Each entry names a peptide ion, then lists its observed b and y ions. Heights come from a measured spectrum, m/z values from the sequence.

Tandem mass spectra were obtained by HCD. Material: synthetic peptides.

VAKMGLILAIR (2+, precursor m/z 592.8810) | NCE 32
755.514 100 y7
886.554 100 y8
507.828 57 y9++
430.248 26 b4
175.119 24 y1
543.347 21 y10++
698.492 18 y6
299.208 18 b3
585.408 18 y5
472.324 16 y4
1014.649 14 y9
171.113 10 b2
600.354 6 b6
288.203 6 y2
487.270 5 b5

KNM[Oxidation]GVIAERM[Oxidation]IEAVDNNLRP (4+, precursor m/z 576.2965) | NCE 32
738.371 100 b13++
728.369 87 y6
702.852 70 b12++
613.342 41 y5
546.270 37 b5
638.331 35 b11++
638.335 35 y17+++
116.071 32 y1
385.256 29 y3
499.299 26 y4
272.172 23 y2
581.789 20 b10++
659.354 13 b6
725.361 12 y19+++
898.474 11 y8
845.419 10 b15++
827.437 10 y7
787.905 10 b14++
822.412 9 y14++
729.705 8 b19+++
447.202 7 b4
468.904 5 b12+++
390.181 5 b3
902.440 4 b16++
330.181 3 b6++
514.262 3 y9++
365.699 3 b7++
273.639 3 b5++

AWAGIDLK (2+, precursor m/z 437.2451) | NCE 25
616.366 100 y6
258.124 42 b2
545.329 23 y5
260.197 15 y2
401.727 5 y7++
375.224 4 y3
802.446 3 y7
147.113 3 y1
329.161 3 b3
488.308 2 y4
386.182 1 b4
614.293 1 b6
308.687 1 y6++
499.266 1 b5